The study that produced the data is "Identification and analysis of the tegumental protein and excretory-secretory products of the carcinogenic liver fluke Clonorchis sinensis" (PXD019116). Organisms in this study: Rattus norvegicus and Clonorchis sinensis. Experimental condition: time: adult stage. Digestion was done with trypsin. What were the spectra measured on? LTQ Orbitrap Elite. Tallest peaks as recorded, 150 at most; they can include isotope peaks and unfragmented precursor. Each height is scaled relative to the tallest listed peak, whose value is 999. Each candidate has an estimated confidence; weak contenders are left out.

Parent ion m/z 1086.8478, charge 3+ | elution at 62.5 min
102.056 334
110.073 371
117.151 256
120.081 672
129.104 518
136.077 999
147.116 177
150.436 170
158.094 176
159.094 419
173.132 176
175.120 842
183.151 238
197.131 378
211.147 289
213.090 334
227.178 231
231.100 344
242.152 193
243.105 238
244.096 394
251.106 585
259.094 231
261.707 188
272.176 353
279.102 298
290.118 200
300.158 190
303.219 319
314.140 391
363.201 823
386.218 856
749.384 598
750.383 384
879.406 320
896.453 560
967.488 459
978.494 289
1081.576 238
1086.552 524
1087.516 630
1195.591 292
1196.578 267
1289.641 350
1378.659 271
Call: DYENLKDPLTEEEQDMLDLAFGLTDTSR
Conf.: good
Modified residues: none
Chemical formula: C139H216N34O54S
Backbone bonds with an ion: 7 of 27
Protein match: Adrenodoxin, mitochondrial (CSKR_100879, A0A419Q4Q2)
Location: 111-138
Stretches of unproven order: D1-Y2, E3-L17, D18-L19, G22-D25, T26-S27
Marked peaks:
  175.120 y1+
  363.201 y3+
  749.384 y7+
  896.453 y8+
  967.488 y9+
  1195.591 y11+
  279.102 b2+
  158.094 y1-NH3+
  251.106 a2+
  183.151 int(PL-CO)
  211.147 int(PL)
  213.090 int(DP)
  231.100 int(TE)
  244.096 int(EN)
  259.094 int(EE)
  300.158 int(DLA)
  102.056 immonium E
  120.081 immonium F
  136.077 immonium Y
  750.383 y7+ M+1